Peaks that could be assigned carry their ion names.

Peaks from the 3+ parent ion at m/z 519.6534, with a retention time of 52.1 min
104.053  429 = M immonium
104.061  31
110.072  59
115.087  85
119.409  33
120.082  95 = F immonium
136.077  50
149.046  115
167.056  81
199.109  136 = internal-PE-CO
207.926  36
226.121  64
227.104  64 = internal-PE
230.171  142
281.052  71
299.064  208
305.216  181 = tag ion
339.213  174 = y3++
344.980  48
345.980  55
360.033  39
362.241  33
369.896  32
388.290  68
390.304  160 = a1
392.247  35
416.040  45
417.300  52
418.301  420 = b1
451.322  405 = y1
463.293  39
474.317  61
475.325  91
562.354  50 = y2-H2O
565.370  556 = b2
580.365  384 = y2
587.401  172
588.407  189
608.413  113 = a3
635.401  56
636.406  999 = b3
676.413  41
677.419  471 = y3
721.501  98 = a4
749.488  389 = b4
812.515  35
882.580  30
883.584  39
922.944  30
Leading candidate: [TMTpro]-IFALMPEK[TMTpro] [almost certain, 99%]
PTMs: a TMTpro tag on the N-terminus and a TMTpro tag on K8 | Explained intensity: 70% | Backbone bonds with an ion: 7 of 7 | Source protein: Small ribosomal subunit protein mS39 (Ptcd3, Q14C51) | Taxon: Mus musculus | Order taken from the database: none

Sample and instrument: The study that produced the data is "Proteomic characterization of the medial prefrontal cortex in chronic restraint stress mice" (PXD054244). Species: Mus musculus. Sample details: material: medial prefrontal cortex. Cleaved with trypsin. Mass spectrometer: Orbitrap Fusion Lumos.